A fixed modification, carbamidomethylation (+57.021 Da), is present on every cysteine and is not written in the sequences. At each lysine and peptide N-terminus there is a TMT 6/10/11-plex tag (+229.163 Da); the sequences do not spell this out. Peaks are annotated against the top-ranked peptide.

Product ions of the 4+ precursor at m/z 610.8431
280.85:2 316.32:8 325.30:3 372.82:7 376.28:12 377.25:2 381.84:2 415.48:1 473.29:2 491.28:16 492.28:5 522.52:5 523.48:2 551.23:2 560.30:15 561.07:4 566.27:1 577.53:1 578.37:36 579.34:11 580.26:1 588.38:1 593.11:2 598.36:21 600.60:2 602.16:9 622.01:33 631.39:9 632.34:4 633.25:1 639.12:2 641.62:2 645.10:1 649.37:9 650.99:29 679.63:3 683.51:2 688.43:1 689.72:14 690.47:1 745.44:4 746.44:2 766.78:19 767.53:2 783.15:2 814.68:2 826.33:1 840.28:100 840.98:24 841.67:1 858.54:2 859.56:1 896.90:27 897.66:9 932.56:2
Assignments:
b14++	840.28
y3	578.37
b15++	896.90
b4-H2O	598.36
b13++	766.78
y2	491.28
b11++	689.72
y1	376.28
y3 isotope	579.34
y4-H2O	631.39
y4	649.37
y2 isotope	492.28
y4++	325.30
b6	858.54
y5++	381.84
y1 isotope	377.25
b6 isotope	859.56
Putative peptide: TITAEIPGHLDPGFLASDK (prob. 0.99)
Calculated mass: 2439.3415 Da
Precursor error: +0.7 ppm
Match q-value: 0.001
Neutral mass: 2439.343 Da
Stretches of unproven order: T1-I6, P7-D11, P12-G13

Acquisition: The biological source of the sample is Homo sapiens. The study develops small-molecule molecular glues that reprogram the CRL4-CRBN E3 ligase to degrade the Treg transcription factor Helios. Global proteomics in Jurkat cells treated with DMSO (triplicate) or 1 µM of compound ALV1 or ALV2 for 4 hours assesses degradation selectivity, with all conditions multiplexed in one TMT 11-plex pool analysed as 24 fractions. Sample details: run type: fraction series; strain: Jurkat; material: cells; health: T-cell acute lymphoblastic leukemia cell line; time: 4 hours; tmt channels: vehicle (DMSO) x3, ALV1 1 µM, ALV2 1 µM; fraction: 3. Proteolysis: trypsin. The peptide ions were fragmented by CID; the mass spectrometer was Orbitrap Fusion Lumos. The fragment scans are low resolution (about ±0.5 m/z).